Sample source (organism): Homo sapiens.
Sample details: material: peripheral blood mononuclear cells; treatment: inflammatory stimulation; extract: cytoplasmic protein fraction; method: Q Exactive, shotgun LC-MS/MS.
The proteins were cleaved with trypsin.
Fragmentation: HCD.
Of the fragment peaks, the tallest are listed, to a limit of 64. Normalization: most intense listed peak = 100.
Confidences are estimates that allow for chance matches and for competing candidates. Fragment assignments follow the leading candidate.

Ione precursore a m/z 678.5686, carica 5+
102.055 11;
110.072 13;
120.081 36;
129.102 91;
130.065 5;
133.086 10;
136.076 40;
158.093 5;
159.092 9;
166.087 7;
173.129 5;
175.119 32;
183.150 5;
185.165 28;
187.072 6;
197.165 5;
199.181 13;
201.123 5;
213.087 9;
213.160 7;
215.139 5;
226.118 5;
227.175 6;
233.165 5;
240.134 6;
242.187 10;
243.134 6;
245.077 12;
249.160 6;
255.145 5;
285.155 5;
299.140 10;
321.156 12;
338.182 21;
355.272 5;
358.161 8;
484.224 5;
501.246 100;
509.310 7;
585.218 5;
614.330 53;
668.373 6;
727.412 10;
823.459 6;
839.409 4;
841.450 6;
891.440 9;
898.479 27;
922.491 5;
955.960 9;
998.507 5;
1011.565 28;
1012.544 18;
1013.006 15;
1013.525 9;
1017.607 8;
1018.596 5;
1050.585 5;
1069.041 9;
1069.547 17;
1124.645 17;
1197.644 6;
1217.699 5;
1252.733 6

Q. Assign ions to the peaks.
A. 175.119 y1 +R | 338.182 y2 +Y | 501.246 y3 +Y | 614.330 y4 +L | 727.412 y5 +L | 841.450 y6 +N | 898.479 y7 +G | 1011.565 y8 +I | 1124.645 y9 +I | 1252.733 y10 +K | 213.160 b2 +VL | 922.491 b8 | 1050.585 b9 +K | 891.440 b16^2 | 955.960 b17^2 +E | 1069.041 b19^2 +LL | 158.093 y1-NH3 | 321.156 y2-NH3 | 484.224 y3-NH3 | 185.165 a2 | 173.129 SL-CO internal | 187.072 DA internal | 199.181 LL-CO internal | 201.123 SL internal | 213.087 PD internal | 215.139 EL-CO internal | 227.175 LL internal | 242.187 LK internal | 243.134 EL internal | 245.077 ED internal | 285.155 IGN internal | 355.272 LLK internal | 358.161 DEL internal | 585.218 PDAGED internal | 102.055 imm. E | 110.072 imm. H | 120.081 imm. F | 136.076 imm. Y | 1069.547 b19^2 13C

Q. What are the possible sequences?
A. VLKDSLHEKFPDAGEDELLKIIGNLLYYR
P(correct): 0.99

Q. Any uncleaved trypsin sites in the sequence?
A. Missed sites: 3, after K3, K9 and K20.